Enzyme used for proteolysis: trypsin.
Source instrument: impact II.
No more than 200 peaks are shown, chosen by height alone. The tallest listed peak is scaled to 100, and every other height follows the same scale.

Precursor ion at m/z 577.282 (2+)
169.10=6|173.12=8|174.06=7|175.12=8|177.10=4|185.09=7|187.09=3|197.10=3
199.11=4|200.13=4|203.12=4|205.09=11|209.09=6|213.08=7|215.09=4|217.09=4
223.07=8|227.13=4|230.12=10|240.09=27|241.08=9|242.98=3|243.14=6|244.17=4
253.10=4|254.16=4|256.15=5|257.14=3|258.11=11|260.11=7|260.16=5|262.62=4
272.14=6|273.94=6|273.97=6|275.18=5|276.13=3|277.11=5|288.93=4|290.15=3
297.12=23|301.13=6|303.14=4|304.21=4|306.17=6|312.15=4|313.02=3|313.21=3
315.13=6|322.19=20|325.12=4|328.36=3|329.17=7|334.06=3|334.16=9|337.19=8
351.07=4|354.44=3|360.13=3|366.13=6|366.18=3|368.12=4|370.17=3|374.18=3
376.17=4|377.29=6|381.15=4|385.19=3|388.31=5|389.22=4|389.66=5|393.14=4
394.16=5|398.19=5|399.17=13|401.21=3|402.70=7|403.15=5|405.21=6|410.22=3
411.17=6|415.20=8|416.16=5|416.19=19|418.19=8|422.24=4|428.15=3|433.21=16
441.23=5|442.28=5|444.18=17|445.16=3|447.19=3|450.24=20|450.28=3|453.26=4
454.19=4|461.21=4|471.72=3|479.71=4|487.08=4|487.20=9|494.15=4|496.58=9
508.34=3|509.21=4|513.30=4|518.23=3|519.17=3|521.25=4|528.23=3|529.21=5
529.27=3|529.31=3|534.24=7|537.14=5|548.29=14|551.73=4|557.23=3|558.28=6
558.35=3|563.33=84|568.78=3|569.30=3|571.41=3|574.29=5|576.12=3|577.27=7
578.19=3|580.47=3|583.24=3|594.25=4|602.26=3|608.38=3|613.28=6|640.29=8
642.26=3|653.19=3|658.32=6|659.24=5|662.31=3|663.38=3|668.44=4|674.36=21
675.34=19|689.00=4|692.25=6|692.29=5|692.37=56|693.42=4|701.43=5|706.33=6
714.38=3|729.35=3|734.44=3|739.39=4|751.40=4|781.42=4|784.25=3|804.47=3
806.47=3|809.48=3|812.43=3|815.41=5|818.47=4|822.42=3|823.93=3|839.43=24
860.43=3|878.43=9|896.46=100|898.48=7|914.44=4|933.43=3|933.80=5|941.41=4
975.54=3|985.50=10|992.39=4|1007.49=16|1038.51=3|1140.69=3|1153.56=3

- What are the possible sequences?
  EQGFELQFR
Probability correct: 0.99

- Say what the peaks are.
  y1 +R: 175.12
y3 +QF: 450.24
y4 +L: 563.33
y5 +E: 692.37
y6 +F: 839.43
y7 +G: 896.46
b2 +EQ: 258.11
b3 +G: 315.13
y3-NH3: 433.21
y5-H2O: 674.36
y5-NH3: 675.34
y6-NH3: 822.42
y7-H2O: 878.43
y8-NH3: 1007.49
b2-H2O: 240.09
b2-NH3: 241.08
b3-H2O: 297.12
b4-H2O: 444.18
b4-NH3: 445.16
a2: 230.12
prec: 1153.56
internal QF: 276.13

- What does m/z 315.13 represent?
  The annotation at m/z 315.13 is b3, which stands for the first 3 residues (EQG), charge 1+.

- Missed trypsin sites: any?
  No missed sites.

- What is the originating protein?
  Glycogen debranching enzyme (Agl, A6HVA9), residues 26 to 34.

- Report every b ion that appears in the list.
  b2 and b3.